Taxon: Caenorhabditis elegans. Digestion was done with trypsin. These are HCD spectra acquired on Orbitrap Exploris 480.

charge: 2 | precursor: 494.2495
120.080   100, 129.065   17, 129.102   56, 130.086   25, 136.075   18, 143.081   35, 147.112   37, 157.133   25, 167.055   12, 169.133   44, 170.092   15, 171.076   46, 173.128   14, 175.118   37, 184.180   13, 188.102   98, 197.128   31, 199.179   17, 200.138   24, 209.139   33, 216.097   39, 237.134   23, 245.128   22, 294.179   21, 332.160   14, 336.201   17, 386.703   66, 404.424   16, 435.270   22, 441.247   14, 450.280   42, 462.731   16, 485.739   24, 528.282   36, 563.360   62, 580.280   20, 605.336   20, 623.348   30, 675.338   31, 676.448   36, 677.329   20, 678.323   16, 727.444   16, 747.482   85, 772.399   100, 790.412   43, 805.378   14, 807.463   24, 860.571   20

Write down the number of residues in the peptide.
Peptide length = 8 residues.

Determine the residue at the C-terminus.
Lysine, K.

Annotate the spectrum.
y1 147.112, y2 294.179, y3 441.247, y4 528.282, y6 772.399, y6++ 386.703, b2 216.097, y1-H2O 129.102, y1-NH3 130.086, a2 188.102, prec-NH3++ 485.739, internal PFS 332.160, immonium F 120.080

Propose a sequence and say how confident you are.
{"NTPFSFFK": "99%"}

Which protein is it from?
Basement membrane proteoglycan (unc-52, Q06561), residues 475 to 482.